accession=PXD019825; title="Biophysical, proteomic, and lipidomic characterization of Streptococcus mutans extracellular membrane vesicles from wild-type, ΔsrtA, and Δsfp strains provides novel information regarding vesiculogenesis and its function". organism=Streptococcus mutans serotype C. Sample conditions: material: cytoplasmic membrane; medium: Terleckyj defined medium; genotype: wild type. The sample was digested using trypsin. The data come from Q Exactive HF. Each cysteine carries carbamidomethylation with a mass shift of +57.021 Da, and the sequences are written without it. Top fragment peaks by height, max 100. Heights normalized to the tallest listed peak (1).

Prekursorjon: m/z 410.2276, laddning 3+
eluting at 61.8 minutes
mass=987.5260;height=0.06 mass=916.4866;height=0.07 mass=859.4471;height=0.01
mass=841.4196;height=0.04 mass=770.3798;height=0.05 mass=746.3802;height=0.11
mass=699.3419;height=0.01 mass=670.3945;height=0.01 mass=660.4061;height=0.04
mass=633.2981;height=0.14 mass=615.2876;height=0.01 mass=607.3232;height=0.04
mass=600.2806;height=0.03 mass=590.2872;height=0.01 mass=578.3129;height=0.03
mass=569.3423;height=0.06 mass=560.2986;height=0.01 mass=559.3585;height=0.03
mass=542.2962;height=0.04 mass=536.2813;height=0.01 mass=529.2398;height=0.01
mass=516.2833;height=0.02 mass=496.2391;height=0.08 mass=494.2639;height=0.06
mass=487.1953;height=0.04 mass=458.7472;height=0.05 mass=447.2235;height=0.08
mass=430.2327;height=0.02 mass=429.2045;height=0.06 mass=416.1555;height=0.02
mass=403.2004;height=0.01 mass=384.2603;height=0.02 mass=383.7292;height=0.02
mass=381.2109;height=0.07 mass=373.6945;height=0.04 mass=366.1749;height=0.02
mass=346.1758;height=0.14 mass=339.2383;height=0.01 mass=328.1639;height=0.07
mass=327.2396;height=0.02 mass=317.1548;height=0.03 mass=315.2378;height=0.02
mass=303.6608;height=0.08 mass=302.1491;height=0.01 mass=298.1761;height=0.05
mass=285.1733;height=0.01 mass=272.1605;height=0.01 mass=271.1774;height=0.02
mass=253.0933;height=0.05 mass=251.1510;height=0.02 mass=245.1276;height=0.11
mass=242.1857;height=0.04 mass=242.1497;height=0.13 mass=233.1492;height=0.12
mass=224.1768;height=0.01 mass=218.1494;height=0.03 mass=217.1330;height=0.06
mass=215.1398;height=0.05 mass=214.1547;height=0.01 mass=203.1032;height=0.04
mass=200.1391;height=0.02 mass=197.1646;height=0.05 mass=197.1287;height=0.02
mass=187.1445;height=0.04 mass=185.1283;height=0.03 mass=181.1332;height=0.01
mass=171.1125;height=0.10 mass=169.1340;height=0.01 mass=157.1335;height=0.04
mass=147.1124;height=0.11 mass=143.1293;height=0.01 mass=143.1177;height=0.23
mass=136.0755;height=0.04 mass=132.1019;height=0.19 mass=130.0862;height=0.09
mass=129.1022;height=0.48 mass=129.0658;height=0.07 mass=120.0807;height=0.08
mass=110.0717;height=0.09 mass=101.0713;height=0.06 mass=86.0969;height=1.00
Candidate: AGLAGLLHDYAK (0.99)
Elemental formula: C56H89N15O16
Error: -0.2 ppm
Intensity explained: 65%
Bond coverage: 10 of 11
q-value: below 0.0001
Protein: bis(5'-nucleosyl)-tetraphosphatase (symmetrical) (yqeK, A0AAX1K272)
Position in protein: 51-62
Neutral mass: 1227.661 Da
Matched peaks: [(147.1124, "y1"), (218.1494, "y2"), (381.2109, "y3"), (496.2391, "y4"), (633.2981, "y5"), (317.1548, "y5++"), (746.3802, "y6"), (373.6945, "y6++"), (430.2327, "y7++"), (916.4866, "y8"), (458.7472, "y8++"), (987.5260, "y9"), (494.2639, "y9++"), (129.0658, "b2"), (242.1497, "b3"), (129.1022, "y1-H2O"), (130.0862, "y1-NH3"), (200.1391, "y2-H2O"), (615.2876, "y5-H2O"), (542.2962, "y10-NH3++"), (101.0713, "a2"), (214.1547, "a3"), (143.1177, "int. GL-CO"), (157.1335, "int. LA-CO"), (171.1125, "int. GL"), (185.1283, "int. LA"), (251.1510, "int. LH"), (253.0933, "int. HD"), (366.1749, "int. LHD"), (416.1555, "int. HDY"), (487.1953, "int. HDYA"), (529.2398, "int. LHDY"), (86.0969, "L/I immonium"), (110.0717, "H immonium"), (136.0755, "Y immonium")]